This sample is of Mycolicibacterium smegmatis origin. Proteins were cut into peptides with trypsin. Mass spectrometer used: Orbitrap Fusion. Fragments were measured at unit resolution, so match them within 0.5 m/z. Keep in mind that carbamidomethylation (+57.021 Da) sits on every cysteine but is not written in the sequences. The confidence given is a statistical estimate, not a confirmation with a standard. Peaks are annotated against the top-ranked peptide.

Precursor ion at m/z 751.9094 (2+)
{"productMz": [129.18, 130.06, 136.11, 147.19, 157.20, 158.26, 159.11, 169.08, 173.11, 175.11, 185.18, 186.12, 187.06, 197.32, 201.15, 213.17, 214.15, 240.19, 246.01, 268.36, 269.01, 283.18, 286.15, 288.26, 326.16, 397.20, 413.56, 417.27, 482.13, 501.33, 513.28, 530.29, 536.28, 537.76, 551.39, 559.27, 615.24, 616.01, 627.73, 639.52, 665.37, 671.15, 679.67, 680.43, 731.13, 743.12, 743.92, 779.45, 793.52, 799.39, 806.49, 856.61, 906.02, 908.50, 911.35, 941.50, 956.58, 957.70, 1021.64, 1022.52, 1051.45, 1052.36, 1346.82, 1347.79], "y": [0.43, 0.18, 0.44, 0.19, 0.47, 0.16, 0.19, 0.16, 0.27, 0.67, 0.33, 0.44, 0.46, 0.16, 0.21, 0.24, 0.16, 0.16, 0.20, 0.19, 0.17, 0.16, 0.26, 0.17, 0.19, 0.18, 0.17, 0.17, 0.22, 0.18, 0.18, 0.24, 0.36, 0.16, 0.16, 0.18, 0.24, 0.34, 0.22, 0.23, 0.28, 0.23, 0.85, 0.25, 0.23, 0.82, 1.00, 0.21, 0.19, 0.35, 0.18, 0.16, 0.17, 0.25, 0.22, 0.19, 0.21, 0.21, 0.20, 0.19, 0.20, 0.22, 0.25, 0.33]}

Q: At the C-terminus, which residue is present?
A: Arginine, symbol R.

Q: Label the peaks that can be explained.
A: 175.11 y1, 908.50 y7, 1021.64 y8, 1346.82 y11, 482.13 b4, 793.52 b7, 956.58 b8, 157.20 y1-H2O, 286.15 y2-NH3, 530.29 y4-NH3, 129.18 a1, 743.12 parent-H2O^2, 136.11 Imm-Y

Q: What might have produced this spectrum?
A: RPVELPTYPFQR
Estimated confidence: 99%

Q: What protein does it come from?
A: Polyketide synthase (pks, Q3L885), residues 2430 to 2441.